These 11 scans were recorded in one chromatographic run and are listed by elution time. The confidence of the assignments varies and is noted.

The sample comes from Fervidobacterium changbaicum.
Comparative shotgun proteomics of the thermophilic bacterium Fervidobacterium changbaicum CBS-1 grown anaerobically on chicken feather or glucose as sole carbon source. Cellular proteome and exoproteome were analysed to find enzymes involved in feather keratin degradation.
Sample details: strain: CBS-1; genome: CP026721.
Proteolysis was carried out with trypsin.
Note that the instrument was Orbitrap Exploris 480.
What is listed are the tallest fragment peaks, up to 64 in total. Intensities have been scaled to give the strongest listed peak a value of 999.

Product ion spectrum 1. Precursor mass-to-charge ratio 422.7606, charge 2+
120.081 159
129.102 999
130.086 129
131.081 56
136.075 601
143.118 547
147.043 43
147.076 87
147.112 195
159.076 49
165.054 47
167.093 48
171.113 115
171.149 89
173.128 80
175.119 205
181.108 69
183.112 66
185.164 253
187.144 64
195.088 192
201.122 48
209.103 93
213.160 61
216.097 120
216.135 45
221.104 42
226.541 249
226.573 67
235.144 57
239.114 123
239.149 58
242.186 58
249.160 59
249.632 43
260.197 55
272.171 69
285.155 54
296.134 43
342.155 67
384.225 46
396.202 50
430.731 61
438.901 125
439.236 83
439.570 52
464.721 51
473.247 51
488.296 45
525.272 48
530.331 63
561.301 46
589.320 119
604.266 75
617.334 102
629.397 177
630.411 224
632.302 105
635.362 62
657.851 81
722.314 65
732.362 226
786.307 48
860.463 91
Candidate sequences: no reliable match

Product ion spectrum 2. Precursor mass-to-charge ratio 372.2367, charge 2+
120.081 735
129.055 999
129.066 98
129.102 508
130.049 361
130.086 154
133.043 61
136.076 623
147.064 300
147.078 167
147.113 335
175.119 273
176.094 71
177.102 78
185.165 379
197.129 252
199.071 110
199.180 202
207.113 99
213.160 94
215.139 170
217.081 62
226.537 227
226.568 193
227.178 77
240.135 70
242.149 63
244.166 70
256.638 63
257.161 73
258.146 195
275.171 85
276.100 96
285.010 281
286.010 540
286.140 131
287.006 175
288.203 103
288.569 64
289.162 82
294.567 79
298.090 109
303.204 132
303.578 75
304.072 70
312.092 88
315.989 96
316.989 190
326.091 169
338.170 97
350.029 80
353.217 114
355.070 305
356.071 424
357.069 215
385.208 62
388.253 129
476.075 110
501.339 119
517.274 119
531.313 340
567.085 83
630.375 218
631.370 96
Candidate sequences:
1. LVGVIDK (very low, 20%)
2. IVVEGVK (very low, 10%)
Identified fragments under the best match:
129.102 y1-H2O
130.086 y1-NH3
147.113 y1
185.165 a2
213.160 b2
531.313 y5
630.375 y6

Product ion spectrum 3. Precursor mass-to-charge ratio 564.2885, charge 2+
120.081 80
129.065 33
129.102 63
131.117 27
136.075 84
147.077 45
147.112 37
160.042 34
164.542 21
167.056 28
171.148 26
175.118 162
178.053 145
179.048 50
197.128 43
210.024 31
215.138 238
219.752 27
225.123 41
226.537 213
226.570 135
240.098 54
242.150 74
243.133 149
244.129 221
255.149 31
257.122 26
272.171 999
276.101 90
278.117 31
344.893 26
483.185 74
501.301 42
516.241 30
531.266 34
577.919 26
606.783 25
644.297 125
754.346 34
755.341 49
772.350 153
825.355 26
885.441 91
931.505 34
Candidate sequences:
1. ELIQQEDPR (high, 98%)
Matched intensity: 53% | Bond coverage: 6 of 8 | Taxon: Fervidobacterium changbaicum
Identified fragments:
175.118 y1
215.138 a2
225.123 b2-H2O
242.150 IQ internal
243.133 b2
257.122 QQ internal
272.171 y2
516.241 y4
644.297 y5
754.346 y6-H2O
772.350 y6
885.441 y7

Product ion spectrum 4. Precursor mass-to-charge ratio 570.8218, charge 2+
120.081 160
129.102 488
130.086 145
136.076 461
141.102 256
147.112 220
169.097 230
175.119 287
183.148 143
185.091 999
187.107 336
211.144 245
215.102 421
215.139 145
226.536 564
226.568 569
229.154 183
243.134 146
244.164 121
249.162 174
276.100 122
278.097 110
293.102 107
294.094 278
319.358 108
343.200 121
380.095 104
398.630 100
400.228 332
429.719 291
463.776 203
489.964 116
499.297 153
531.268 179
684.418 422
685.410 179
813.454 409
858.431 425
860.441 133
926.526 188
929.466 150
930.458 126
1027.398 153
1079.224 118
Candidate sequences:
1. DVLEGKVPQR (fairly high, 95%)
Matched intensity: 25% | Bond coverage: 6 of 9 | Taxon: Fervidobacterium changbaicum
Identified fragments:
175.119 y1
187.107 a2
215.102 b2
400.228 y3
463.776 y8(2+)
499.297 y4
684.418 y6
813.454 y7
926.526 y8

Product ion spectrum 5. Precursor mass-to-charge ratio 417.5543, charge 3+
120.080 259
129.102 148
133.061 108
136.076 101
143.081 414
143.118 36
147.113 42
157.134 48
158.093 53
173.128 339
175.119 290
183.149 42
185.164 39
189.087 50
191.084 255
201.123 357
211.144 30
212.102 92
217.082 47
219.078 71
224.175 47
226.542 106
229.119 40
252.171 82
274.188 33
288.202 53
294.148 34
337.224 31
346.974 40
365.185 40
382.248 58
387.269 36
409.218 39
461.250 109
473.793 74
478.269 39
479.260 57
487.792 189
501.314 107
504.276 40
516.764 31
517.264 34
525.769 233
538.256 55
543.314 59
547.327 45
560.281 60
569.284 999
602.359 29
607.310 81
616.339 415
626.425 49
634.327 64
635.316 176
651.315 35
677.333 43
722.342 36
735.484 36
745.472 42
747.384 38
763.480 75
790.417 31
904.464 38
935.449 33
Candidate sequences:
1. LSENLREYAR (fairly high, 95%)
Matched intensity: 43% | Bond coverage: 6 of 9 | Taxon: Fervidobacterium changbaicum
Identified fragments:
136.076 immonium Y
158.093 y1-NH3
173.128 a2
175.119 y1
189.087 SE-CO internal
201.123 b2
217.082 SE internal
409.218 y3
461.250 y7(2+)
516.764 y8-H2O(2+)
517.264 y8-H2O(2+) M+1
525.769 y8(2+)
538.256 y4
560.281 y9-H2O(2+)
569.284 y9(2+)
677.333 y5-NH3
790.417 y6-NH3
904.464 y7-NH3
Probably mixed in: SMDNLVR [z=2] - b2 219.078, y2 274.188, y3 387.269, y4 501.314, y5 616.339, y6 747.384

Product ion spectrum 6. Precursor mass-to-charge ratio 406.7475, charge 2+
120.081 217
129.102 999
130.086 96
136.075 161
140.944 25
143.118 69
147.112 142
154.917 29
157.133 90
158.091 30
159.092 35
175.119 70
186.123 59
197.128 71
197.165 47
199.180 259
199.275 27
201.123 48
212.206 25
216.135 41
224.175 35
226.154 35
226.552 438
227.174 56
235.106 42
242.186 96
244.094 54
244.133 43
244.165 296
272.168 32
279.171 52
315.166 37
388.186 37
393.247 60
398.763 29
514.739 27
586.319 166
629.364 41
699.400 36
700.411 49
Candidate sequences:
1. LIGEGVPK (low, 60%)
Identified fragments:
129.102 y1-H2O
130.086 y1-NH3
147.112 y1
199.180 a2
226.154 y2-H2O
227.174 b2
244.094 GEG internal
244.165 y2
586.319 y6
699.400 y7

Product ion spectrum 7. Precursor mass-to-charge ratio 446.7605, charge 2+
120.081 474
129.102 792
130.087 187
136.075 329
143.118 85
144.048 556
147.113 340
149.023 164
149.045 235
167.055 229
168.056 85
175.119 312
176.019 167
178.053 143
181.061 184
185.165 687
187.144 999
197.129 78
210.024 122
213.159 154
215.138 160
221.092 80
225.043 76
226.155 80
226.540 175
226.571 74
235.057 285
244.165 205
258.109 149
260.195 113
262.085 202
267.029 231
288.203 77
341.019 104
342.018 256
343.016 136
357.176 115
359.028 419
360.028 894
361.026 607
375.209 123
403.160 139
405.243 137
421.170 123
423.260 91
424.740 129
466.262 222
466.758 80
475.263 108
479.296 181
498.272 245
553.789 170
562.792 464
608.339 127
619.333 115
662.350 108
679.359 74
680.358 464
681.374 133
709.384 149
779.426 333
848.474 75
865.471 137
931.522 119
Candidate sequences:
1. IVEQYLK (medium, 80%)
Identified fragments:
129.102 y1-H2O
130.087 y1-NH3
136.075 immonium Y
147.113 y1
185.165 a2
213.159 b2
260.195 y2
423.260 y3
662.350 y5-H2O
680.358 y5
779.426 y6
Probably mixed in: NM[Oxidation]VIGVTEGFKK [z=3] - b2 262.085, y4 479.296, y5 608.339, y6 709.384, y8 865.471

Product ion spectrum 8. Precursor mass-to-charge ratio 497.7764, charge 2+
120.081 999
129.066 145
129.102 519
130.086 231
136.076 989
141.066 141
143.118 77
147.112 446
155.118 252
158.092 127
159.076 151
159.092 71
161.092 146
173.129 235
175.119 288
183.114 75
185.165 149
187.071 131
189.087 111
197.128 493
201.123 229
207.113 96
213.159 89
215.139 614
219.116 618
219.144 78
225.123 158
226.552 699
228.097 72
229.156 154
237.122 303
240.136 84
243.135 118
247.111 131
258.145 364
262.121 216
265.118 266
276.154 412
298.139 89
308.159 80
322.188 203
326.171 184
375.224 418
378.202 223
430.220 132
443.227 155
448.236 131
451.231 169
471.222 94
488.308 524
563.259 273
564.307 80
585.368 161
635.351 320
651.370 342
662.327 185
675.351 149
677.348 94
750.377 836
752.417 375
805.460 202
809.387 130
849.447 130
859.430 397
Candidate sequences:
1. ELTYLVEK (high, 98%)
Matched intensity: 36% | Bond coverage: 6 of 7 | Taxon: Fervidobacterium changbaicum
Identified fragments:
129.102 y1-H2O
130.086 y1-NH3
136.076 immonium Y
147.112 y1
215.139 a2
225.123 b2-H2O
243.135 b2
258.145 y2-H2O
276.154 y2
326.171 b3-H2O
375.224 y3
378.202 LTY internal
488.308 y4
651.370 y5
752.417 y6
Probably mixed in: M[Oxidation]VDAIEFR [z=2] - y1 175.119, b2 247.111, y2 322.188, y3 451.231, y5 635.351, y6 750.377, y7 849.447

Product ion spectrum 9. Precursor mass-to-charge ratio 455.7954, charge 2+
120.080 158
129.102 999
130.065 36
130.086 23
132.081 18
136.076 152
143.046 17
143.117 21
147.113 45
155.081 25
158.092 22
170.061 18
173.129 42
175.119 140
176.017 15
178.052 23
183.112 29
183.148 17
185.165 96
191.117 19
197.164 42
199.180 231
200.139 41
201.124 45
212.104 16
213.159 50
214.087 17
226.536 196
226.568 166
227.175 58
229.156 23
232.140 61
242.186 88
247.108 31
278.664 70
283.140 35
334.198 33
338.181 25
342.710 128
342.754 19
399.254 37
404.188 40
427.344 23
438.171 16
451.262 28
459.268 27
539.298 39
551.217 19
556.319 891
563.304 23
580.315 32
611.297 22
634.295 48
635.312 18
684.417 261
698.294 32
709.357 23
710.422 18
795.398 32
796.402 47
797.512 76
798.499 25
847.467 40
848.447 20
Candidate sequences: none found

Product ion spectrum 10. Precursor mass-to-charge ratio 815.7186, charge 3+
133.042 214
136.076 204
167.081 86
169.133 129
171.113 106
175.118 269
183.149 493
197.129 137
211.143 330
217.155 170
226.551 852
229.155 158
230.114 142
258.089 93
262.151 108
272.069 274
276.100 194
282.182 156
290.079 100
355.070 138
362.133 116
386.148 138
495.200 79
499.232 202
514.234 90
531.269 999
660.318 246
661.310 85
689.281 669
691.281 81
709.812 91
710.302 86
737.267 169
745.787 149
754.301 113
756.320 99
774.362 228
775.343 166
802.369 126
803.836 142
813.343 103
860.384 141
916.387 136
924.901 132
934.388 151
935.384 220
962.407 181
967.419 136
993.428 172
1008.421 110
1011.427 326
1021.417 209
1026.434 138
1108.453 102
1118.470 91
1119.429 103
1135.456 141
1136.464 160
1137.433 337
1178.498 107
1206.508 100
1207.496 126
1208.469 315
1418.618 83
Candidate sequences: unassigned

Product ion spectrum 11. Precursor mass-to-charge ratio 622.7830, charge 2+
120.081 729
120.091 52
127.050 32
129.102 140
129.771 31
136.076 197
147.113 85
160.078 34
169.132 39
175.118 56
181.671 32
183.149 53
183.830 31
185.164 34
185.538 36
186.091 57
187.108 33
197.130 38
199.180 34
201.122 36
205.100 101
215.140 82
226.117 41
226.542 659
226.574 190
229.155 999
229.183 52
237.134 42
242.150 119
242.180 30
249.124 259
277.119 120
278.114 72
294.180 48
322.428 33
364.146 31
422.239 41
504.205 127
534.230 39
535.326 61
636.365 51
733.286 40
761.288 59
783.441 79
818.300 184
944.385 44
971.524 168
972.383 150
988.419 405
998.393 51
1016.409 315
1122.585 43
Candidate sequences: not identified